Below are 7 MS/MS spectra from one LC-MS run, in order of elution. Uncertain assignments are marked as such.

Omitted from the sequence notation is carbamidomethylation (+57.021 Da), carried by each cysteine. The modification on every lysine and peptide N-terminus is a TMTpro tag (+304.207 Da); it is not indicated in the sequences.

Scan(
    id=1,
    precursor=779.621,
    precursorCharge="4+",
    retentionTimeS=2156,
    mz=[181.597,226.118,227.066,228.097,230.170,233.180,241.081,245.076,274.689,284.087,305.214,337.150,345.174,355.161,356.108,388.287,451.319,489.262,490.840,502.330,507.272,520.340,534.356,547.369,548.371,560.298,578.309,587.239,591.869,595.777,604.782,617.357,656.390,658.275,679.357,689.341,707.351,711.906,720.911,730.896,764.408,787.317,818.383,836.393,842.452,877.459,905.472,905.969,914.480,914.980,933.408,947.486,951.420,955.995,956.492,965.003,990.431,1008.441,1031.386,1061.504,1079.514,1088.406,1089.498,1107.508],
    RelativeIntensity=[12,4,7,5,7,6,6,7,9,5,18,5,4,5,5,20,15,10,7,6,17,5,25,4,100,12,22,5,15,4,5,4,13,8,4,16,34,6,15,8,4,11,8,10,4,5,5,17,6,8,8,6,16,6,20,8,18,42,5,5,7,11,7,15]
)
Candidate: SDAEEDGVTGS(+79.97)QDEEDSKPK
Est. probability: 50%
Next best: S(+79.97)DAEEDGVTGSQDEEDSKPK 45%
The peaks do not settle the modification site.
Labelled peaks (best match):
m/z 227.066: ED-H2O internal
m/z 245.076: ED internal
m/z 274.689: y2++
m/z 305.214: tag ion
m/z 451.319: y1
m/z 489.262: b2-H2O
m/z 490.840: y3++
m/z 502.330: SK-H2O internal
m/z 507.272: b2
m/z 520.340: SK internal
m/z 534.356: y4++
m/z 548.371: y2
m/z 560.298: b3-H2O
m/z 578.309: b3
m/z 591.869: y5++
m/z 656.390: y6++
m/z 679.357: a4
m/z 689.341: b4-H2O
m/z 707.351: b4
m/z 711.906: y7-H2O++
m/z 720.911: y7++
m/z 764.408: EDSK internal
m/z 818.383: b5-H2O
m/z 836.393: b5
m/z 842.452: y9++
m/z 905.472: y11-H3PO4++
m/z 933.408: b6-H2O
m/z 951.420: b6
m/z 955.995: y12-H3PO4++
m/z 990.431: b7-H2O
m/z 1008.441: b7
m/z 1079.514: a8
m/z 1089.498: b8-H2O
m/z 1107.508: b8

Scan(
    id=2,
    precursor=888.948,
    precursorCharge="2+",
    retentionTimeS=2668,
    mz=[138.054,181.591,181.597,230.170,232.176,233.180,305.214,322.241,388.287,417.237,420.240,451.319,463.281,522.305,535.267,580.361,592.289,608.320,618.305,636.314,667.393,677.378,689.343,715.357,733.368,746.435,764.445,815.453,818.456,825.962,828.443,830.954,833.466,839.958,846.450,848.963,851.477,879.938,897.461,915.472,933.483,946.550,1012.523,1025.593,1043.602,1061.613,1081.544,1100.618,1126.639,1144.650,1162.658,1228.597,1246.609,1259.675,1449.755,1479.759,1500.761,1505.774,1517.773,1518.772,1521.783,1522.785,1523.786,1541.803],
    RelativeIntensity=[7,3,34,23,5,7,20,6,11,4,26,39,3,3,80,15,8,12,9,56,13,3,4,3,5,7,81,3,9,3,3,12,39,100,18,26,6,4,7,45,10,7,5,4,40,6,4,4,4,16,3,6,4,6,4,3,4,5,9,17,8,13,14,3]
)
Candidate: DDTPLS(+79.97)PSEK
Est. probability: 99%
Labelled peaks:
m/z 305.214: tag ion
m/z 417.237: y5-H3PO4++
m/z 420.240: b1
m/z 451.319: y1
m/z 522.305: y7-H3PO4++
m/z 535.267: b2
m/z 580.361: y2
m/z 608.320: a3
m/z 618.305: b3-H2O
m/z 636.314: b3
m/z 667.393: y3
m/z 715.357: b4-H2O
m/z 733.368: b4
m/z 746.435: y4-H2O
m/z 764.445: y4
m/z 818.456: a5
m/z 828.443: b5-H2O
m/z 833.466: y5-H3PO4
m/z 839.958: parent-H3PO4++
m/z 846.450: b5
m/z 879.938: parent-H2O++
m/z 915.472: b6-H3PO4
m/z 946.550: y6-H3PO4
m/z 1012.523: b7-H3PO4
m/z 1043.602: y7-H3PO4
m/z 1144.650: y8-H3PO4
m/z 1228.597: b9-H3PO4
m/z 1259.675: y9-H3PO4

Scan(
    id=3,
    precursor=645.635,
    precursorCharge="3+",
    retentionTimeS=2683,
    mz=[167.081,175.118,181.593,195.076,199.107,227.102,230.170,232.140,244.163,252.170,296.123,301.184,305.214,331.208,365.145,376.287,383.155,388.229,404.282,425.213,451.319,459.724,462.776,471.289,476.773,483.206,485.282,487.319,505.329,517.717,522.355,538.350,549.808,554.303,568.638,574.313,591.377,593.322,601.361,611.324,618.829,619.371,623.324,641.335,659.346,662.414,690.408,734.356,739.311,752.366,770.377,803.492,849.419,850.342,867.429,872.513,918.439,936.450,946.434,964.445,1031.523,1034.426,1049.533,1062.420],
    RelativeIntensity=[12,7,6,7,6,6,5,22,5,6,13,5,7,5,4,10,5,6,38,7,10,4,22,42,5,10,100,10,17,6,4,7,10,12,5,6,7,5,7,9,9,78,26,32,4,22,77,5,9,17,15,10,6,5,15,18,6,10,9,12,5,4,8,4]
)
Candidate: VTNAIS(+79.97)PESS(+79.97)PGVGR
Est. probability: 98%
Labelled peaks:
m/z 175.118: y1
m/z 199.107: PE-CO internal
m/z 227.102: PE internal
m/z 232.140: y2
m/z 305.214: tag ion
m/z 331.208: y3
m/z 376.287: a1
m/z 388.229: y4
m/z 404.282: b1
m/z 483.206: y9++
m/z 485.282: y5
m/z 487.319: b2-H2O
m/z 505.329: b2
m/z 517.717: y10-H3PO4++
m/z 554.303: y6-H3PO4
m/z 591.377: a3
m/z 601.361: b3-H2O
m/z 619.371: b3
m/z 641.335: y7-H3PO4
m/z 662.414: a4
m/z 690.408: b4
m/z 739.311: y7
m/z 770.377: y8-H3PO4
m/z 803.492: b5
m/z 850.342: y8-H2O
m/z 867.429: y9-H3PO4
m/z 872.513: b6-H3PO4
m/z 1034.426: y10-H3PO4
m/z 1049.533: b7-H2O

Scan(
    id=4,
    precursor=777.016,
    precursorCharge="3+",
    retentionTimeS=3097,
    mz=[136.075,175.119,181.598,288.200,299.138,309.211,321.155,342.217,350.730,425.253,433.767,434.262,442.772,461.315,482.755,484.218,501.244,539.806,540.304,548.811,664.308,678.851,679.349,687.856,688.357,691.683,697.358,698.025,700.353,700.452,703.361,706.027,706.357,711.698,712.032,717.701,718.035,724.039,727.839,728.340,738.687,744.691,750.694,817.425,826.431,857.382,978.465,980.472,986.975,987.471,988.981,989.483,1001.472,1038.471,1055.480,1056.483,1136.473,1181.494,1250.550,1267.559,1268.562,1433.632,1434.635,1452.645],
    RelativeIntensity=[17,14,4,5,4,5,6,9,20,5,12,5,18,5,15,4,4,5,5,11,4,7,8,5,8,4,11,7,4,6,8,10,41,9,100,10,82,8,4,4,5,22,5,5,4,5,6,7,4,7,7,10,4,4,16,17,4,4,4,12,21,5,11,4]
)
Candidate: RRT(+79.97)PS(+79.97)PDYDLYYYR
Est. probability: 99%
Labelled peaks:
m/z 136.075: Y immonium
m/z 175.119: y1
m/z 309.211: b2++
m/z 321.155: y2-NH3
m/z 350.730: b3-H3PO4++
m/z 461.315: b1
m/z 482.755: b5-H3PO4++
m/z 484.218: y3-NH3
m/z 501.244: y3
m/z 664.308: y4
m/z 700.452: b3-H3PO4
m/z 727.839: b9-H3PO4++
m/z 728.340: b9-H3PO4++ isotope
m/z 1055.480: y7
m/z 1056.483: y7 isotope
m/z 1267.559: y9
m/z 1433.632: y11-H3PO4

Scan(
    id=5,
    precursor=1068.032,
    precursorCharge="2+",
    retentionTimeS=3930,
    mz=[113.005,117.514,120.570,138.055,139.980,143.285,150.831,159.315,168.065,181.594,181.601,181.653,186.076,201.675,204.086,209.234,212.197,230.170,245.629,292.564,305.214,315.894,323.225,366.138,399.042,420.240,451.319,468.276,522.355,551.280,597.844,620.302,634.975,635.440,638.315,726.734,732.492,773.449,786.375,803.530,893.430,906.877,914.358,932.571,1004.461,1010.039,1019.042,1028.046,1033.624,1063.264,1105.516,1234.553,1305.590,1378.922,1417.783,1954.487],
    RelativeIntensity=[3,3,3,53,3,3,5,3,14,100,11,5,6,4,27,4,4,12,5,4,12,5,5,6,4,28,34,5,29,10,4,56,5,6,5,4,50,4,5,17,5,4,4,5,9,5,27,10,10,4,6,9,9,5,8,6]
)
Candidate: DMS(+79.97)PSAETEAPLAK
Est. probability: 95%
Labelled peaks:
m/z 305.214: tag ion
m/z 420.240: b1
m/z 451.319: y1
m/z 522.355: y2
m/z 551.280: b2
m/z 620.302: b3-H3PO4
m/z 635.440: y3
m/z 732.492: y4
m/z 803.530: y5
m/z 932.571: y6
m/z 1004.461: b7-H3PO4
m/z 1019.042: parent-H3PO4++
m/z 1033.624: y7
m/z 1105.516: b8-H3PO4
m/z 1234.553: b9-H3PO4
m/z 1305.590: b10-H3PO4
m/z 1417.783: y11

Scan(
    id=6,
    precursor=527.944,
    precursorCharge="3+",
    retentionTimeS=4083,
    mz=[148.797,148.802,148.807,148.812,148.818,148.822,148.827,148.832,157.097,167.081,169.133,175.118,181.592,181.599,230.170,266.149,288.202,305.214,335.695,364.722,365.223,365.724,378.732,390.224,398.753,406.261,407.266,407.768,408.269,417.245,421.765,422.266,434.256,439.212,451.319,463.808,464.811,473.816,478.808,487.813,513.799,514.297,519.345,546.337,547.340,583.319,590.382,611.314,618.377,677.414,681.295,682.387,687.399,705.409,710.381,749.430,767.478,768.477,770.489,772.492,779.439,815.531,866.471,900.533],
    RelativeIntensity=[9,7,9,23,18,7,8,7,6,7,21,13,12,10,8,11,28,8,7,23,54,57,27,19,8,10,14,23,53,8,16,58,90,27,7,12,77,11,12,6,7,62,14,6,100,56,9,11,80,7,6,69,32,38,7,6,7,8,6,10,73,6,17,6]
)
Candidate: ELASPVS(+79.97)PELR
Est. probability: 99%
Labelled peaks:
m/z 175.118: y1
m/z 288.202: y2
m/z 305.214: tag ion
m/z 390.224: y7-H3PO4++
m/z 406.261: a1
m/z 417.245: y3
m/z 434.256: b1
m/z 439.212: y7++
m/z 514.297: y4
m/z 519.345: a2
m/z 547.340: b2
m/z 583.319: y5-H3PO4
m/z 590.382: a3
m/z 618.377: b3
m/z 677.414: a4
m/z 681.295: y5
m/z 682.387: y6-H3PO4
m/z 687.399: b4-H2O
m/z 705.409: b4
m/z 779.439: y7-H3PO4
m/z 866.471: y8-H3PO4

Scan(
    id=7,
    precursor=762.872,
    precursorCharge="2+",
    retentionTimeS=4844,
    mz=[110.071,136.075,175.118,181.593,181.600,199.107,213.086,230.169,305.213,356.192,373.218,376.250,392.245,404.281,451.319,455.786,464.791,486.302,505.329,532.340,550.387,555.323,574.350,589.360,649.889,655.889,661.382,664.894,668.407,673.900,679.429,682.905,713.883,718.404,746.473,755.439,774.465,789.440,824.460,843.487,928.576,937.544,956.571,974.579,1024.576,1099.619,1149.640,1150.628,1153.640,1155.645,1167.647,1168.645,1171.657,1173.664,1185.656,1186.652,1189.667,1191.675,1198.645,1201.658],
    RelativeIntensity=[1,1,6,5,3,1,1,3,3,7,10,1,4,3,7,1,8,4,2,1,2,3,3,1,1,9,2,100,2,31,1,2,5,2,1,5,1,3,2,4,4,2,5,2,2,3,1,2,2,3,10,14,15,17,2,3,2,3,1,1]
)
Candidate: SLS(+79.97)SLS(+79.97)LPTR
Est. probability: 98%
Labelled peaks:
m/z 175.118: y1
m/z 305.213: tag ion
m/z 356.192: y3-NH3
m/z 373.218: y3
m/z 392.245: b1
m/z 486.302: y4
m/z 505.329: b2
m/z 555.323: y5-H3PO4
m/z 574.350: b3-H3PO4
m/z 661.382: b4-H3PO4
m/z 668.407: y6-H3PO4
m/z 713.883: parent-H3PO4++
m/z 755.439: y7-H3PO4
m/z 774.465: b5-H3PO4

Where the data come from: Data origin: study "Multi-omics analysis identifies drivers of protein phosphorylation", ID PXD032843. Sampled organism(s): Mus musculus. Conditions of this sample: strain: Collaborative Cross strains (mixed in multiplex); material: heart; treatment: fasted 6 hours; extract: Fe-NTA phosphopeptide enrichment; multiplexed samples: male and female mice of 58 Collaborative Cross strains plus pooled reference. Cleaved with trypsin. Ions fragmented via HCD.